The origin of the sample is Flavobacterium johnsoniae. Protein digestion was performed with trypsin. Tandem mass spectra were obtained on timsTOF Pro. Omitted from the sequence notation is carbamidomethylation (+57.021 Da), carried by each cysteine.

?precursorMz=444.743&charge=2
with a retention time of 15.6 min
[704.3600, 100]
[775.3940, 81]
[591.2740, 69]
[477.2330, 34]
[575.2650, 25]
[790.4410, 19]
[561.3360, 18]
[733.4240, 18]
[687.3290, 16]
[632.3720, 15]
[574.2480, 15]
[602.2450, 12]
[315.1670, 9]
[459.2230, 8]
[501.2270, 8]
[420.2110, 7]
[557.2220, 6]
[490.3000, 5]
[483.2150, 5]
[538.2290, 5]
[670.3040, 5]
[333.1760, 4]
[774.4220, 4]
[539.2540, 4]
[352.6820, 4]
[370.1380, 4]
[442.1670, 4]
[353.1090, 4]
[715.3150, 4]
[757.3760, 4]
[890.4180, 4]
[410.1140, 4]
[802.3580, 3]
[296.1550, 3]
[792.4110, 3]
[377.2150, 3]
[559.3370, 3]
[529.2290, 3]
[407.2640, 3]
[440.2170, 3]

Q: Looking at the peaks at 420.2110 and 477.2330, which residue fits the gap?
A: A residue mass of 57.0215, that of glycine (G), matches the observed gap of 57.0220.

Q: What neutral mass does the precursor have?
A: 887.471 Da, calculated as (m/z − 1.00728) × 2.

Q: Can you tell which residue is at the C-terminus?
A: That is lysine (K).

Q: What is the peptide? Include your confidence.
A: {"LALNGSEGK": "99%"}

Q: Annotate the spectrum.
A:
  333.1760 y3+
  420.2110 y4+
  477.2330 y5+
  591.2740 y6+
  704.3600 y7+
  352.6820 y7++
  775.3940 y8+
  315.1670 y3-H2O+
  459.2230 y5-H2O+
  574.2480 y6-NH3+
  687.3290 y7-NH3+
  757.3760 y8-H2O+
Looks chimeric with: VGTAAITTR, charge 2, m/z 445.26; its peaks: y3+ 377.2150, y4+ 490.3000, y5+ 561.3360, y6+ 632.3720, y7+ 733.4240, y8+ 790.4410